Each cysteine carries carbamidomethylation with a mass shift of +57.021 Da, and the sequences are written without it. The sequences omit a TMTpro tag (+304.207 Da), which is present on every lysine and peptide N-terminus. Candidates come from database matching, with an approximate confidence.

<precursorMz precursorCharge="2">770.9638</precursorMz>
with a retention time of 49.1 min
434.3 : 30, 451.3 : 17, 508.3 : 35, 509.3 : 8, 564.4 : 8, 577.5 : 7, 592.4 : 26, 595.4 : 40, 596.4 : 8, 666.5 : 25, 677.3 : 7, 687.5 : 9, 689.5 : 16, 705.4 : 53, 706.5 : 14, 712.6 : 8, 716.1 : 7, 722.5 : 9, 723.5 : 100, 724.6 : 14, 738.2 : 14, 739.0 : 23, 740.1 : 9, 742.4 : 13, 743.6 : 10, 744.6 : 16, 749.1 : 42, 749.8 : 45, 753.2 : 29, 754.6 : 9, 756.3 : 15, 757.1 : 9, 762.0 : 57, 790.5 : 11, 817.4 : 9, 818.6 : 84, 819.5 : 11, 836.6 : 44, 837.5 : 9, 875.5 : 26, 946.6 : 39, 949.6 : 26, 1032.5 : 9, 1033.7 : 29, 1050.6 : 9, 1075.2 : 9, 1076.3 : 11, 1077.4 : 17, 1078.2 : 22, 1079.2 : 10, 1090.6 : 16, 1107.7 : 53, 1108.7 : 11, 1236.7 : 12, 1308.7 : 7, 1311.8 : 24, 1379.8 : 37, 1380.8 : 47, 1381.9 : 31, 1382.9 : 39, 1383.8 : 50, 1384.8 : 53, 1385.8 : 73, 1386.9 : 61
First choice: EGTLLGASGK
Estimated probability: 99%
Other candidates: none
Mods: only the fixed ones | Calculated monoisotopic mass: 1539.9118 Da | Error: +0.8 ppm | Matched intensity: 50% | Measured neutral mass: 1539.913 Da | Order not shown by the fragments: none
Fragment matches: 723.5 = y5 | 818.6 = b5 | 762.0 = precursor-H2O^2 | 705.4 = b4 | 1107.7 = y9 | 836.6 = y6 | 595.4 = y3 | 946.6 = b7 | 508.3 = y2 | 434.3 = b1 | 1033.7 = b8 or y8-NH3 | 875.5 = b6 | 592.4 = b3 | 949.6 = y7 | 666.5 = y4 | 451.3 = y1 | 1090.6 = b9 | 706.5 = b4+i | 724.6 = y5+i | 1108.7 = y9+i | 790.5 = a5 | 837.5 = y6+i | 1050.6 = y8 | 687.5 = b4-H2O | 509.3 = y2+i | 596.4 = y3+i | 564.4 = a3 | 677.3 = a4 | 577.5 = y3-H2O

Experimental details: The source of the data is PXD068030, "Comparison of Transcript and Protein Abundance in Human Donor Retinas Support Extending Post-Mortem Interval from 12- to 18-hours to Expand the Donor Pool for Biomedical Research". Organism: Homo sapiens. Conditions of this sample: material: retina (macular punch inferior to fovea); mixed in multiplex: post-mortem interval 12 h and 18 h, 7 donors; fraction: high pH fraction 29% acetonitrile. The peptides come from proteins digested with trypsin. Fragment spectra were generated by CID and measured on Orbitrap Eclipse. Fragment m/z values are accurate only to about 0.5.